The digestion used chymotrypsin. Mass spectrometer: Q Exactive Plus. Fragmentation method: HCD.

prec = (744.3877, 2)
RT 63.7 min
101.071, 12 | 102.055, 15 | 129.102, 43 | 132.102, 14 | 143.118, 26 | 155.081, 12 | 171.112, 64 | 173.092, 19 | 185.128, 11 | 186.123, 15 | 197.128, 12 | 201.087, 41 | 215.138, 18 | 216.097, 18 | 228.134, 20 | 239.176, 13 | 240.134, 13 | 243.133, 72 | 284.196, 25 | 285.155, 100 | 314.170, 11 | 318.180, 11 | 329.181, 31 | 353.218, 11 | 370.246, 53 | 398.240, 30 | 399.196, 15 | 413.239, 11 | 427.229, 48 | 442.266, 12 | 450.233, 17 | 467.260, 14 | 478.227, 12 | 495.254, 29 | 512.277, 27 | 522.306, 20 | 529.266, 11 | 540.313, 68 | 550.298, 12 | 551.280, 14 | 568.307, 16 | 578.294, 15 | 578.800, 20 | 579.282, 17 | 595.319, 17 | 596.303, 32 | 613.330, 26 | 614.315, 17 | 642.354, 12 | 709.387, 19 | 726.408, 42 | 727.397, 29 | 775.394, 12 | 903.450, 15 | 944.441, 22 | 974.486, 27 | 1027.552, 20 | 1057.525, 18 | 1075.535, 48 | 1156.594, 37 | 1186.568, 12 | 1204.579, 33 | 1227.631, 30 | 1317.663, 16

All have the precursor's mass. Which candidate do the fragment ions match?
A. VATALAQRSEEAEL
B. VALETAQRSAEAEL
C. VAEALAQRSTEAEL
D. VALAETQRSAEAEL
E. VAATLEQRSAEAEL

VALETAQRSAEAEL, labeled B. Counting the matched b and y ions gives 8 for A, 15 for B, 8 for C, 12 for D and 10 for E.

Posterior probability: 0.99
Peak labels: y2-H2O = 243.133; b2 = 171.112; y10 = 1075.535; b11 = 1156.594; y11 = 1204.579; b12 = 1227.631; y9 = 974.486; a2 = 143.118; b3 = 284.196; b11++ = 578.800; b10 = 1027.552; y10-H2O = 1057.525; b12++ = 614.315; y12 = 1317.663; imm. E = 102.055; y8 = 903.450; y1 = 132.102; y11-H2O = 1186.568; imm. Q = 101.071; y7 = 775.394; y10-H2O++ = 529.266; b4 = 413.239; y3-H2O = 314.170